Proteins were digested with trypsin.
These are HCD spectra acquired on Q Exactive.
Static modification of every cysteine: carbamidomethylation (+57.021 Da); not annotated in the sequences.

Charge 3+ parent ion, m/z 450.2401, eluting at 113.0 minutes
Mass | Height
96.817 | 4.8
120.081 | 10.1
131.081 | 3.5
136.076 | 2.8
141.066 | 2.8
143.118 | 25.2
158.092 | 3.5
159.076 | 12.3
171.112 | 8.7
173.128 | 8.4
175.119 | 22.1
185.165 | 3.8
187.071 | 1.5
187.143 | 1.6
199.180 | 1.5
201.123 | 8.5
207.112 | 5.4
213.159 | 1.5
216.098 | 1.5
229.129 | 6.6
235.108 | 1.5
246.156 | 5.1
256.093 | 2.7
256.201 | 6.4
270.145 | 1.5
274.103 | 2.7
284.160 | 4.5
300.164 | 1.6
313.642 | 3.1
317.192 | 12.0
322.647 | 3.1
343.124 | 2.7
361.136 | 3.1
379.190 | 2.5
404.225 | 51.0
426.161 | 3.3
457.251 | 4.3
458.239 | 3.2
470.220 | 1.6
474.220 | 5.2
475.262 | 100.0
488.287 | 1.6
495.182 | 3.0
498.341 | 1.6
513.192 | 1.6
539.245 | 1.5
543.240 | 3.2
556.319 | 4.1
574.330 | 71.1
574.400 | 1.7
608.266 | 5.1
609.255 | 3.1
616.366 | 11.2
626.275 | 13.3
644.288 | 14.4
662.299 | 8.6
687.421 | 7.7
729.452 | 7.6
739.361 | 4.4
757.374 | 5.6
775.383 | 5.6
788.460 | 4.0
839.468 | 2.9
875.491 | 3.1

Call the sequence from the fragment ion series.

Neutral precursor mass: 1347.698 Da, from m/z 450.2401 at charge 3+.

y series, C-terminal end first, starting from the mass of water plus a proton (19.018):
y1 175.119: +156.101 = R
y2 246.156: +71.037 = A
y3 317.192: +71.036 = A
y4 404.225: +87.033 = S
y5 475.262: +71.037 = A
y6 574.330: +99.068 = V
y7 687.421: +113.091 = L/I
y8 788.460: +101.039 = T
y9 875.491: +87.031 = S
Delta mass, final y ion to intact peptide (MH+): 473.21 = unidentified residues

b series, reading in from the N-terminus, initial value a proton (1.007):
b2 201.123: +200.116 = a gap that may be L/I + S, or T + V (this step gives no order)
b ion 474.220: +273.097 = a gap that may be C(+57.02) + L/I, or S + W (this step gives no order)
b ion 662.299: +188.079 = a gap that may be G + M, or S + T (this step gives no order)
b ion 775.383: +113.084 = L/I

The steps fix [200.116 Da][273.097 Da]STLVASAAR, where a mass stands for residues that they leave open. Each L may be isoleucine.

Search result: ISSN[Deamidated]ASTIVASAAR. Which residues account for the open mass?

IS weighs 200.116, for the gap of 200.116.
SN[Deamidated]A weighs 273.096, for the gap of 273.097.
Its calculated mass is 1347.699 Da, and the precursor gives 1347.698.

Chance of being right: 98%
Explained peaks: 475.262 y5; 574.330 y6; 404.225 y4; 143.118 internal VA-CO; 175.119 y1; 644.288 b7-H2O; 159.076 internal AS; 317.192 y3; 171.112 internal VA; 662.299 b7; 201.123 b2; 173.128 a2; 687.421 y7; 229.129 y2-NH3; 775.383 b8; 757.374 b8-H2O; 474.220 b5; 246.156 y2; 457.251 y5-H2O; 556.319 y6-H2O; 788.460 y8; 185.165 internal IV-CO; 158.092 y1-NH3; 131.081 internal AS-CO; 458.239 y5-NH3; 543.240 b6-H2O; 875.491 y9; 361.136 internal SSN[Deamidated]A; 141.066 internal AS-H2O; 256.093 internal SN[Deamidated]A-H2O; 274.103 internal SN[Deamidated]A; 300.164 y3-NH3; 213.159 internal IV; 187.071 internal N[Deamidated]A; 270.145 b3-H2O